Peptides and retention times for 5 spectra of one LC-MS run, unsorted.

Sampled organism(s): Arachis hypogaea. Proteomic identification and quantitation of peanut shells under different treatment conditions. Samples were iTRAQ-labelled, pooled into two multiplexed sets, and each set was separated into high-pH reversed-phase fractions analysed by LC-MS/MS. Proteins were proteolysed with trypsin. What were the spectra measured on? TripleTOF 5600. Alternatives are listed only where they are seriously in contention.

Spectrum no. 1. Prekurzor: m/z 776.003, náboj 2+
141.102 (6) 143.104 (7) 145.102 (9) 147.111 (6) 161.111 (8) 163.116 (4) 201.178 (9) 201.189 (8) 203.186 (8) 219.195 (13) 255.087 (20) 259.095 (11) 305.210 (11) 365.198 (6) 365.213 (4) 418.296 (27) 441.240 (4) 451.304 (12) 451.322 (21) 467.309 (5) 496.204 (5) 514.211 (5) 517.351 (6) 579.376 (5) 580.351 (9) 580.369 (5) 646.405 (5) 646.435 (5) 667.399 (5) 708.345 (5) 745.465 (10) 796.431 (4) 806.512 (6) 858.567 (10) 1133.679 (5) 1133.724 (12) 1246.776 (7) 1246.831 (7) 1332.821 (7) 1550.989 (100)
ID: [+304.2054]-IVEVLLEK[+304.2054]
Confidence in the match: very high, 99%
Could also be: none close
Ion assignments: 451.32 = y1; 580.37 = y2; 1133.72 = y7; 418.30 = b1; 646.41 = b3; 745.47 = b4; 858.57 = b5
tR = 48.0 min

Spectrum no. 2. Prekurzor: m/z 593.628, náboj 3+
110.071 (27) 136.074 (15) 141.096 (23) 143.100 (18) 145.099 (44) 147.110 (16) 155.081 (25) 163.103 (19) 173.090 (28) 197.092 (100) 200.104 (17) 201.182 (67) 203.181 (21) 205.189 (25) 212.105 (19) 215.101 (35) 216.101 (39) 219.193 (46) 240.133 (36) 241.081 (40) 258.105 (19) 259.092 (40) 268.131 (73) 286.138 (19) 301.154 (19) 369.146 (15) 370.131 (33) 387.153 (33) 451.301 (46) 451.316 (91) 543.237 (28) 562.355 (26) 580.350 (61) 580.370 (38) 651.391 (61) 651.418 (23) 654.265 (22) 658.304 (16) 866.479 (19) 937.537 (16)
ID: [+42.0106]-ATAQEEVAASQAEK[+304.2054]
Confidence in the match: very high, 99%
Could also be: none close
Ion assignments: 451.32 = y1; 580.37 = y2; 651.39 = y3; 866.48 = y5; 937.54 = y6; 215.10 = b2; 286.14 = b3; 543.24 = b5; 562.36 = y2-H2O; 197.09 = b2-H2O; 268.13 = b3-H2O; 654.27 = b6-H2O
tR = 12.2 min

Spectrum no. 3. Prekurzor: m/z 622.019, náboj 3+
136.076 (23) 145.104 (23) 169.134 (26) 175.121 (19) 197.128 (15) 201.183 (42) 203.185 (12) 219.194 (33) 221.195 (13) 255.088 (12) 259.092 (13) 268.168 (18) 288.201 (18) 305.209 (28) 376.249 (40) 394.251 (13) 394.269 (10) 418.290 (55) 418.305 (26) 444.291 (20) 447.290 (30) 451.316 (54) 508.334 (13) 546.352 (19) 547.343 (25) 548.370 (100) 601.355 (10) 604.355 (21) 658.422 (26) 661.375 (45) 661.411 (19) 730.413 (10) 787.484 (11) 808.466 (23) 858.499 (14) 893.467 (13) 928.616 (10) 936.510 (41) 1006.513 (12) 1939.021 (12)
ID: [+304.2054]-IADTADDAETLGVIR
Confidence in the match: very high, 99%
Could also be: none close
Ion assignments: 175.12 = y1; 288.20 = y2; 444.29 = y4; 658.42 = y6; 858.50 = y8; 418.29 = b1; 604.36 = b3; 305.21 = cleaved tag
tR = 29.0 min

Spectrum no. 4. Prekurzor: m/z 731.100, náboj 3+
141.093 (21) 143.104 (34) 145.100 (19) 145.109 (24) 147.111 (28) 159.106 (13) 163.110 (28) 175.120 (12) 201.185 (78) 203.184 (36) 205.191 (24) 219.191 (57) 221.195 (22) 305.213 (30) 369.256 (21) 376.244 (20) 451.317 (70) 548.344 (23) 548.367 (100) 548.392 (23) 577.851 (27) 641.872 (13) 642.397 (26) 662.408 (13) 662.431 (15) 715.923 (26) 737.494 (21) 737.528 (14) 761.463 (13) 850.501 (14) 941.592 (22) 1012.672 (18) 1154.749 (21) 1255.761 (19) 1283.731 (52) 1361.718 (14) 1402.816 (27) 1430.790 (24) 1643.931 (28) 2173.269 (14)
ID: [+304.2054]-K[+304.2054]FGVNEFVNPK[+304.2054]
Confidence in the match: very high, 99%
Could also be: none close
Ion assignments: 451.32 = y1; 548.37 = y2; 662.41 = y3; 761.46 = y4; 737.49 = b1; 369.26 = b1++; 941.59 = b3; 577.85 = b5++; 1283.73 = b6; 1430.79 = b7; 715.92 = b7++; 1643.93 = b9; 1402.82 = a7
tR = 18.4 min

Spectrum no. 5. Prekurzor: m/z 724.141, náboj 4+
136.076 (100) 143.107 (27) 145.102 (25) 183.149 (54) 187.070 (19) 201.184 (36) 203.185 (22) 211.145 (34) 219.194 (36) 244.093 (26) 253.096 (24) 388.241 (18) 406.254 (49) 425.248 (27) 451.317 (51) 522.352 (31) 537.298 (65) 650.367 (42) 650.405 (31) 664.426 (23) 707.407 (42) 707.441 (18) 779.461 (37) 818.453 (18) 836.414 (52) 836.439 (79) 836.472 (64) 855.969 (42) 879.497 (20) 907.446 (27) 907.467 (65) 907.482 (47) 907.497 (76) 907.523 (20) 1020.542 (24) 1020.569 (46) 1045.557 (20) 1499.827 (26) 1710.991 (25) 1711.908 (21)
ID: [+304.2054]-TMLGEALYPLVDQLEHDAAAK[+304.2054]
Confidence in the match: very high, 99%
Could also be: none close
Ion assignments: 451.32 = y1; 522.35 = y2; 664.43 = y4; 779.46 = y5; 1045.56 = y7; 855.97 = y13++; 406.25 = b1; 537.30 = b2; 707.41 = b4; 836.44 = b5; 907.48 = b6; 1020.57 = b7; 183.15 = int. PL-CO; 187.07 = int. GE; 211.15 = int. PL; 244.09 = int. DQ; 136.08 = imm. Y
tR = 56.4 min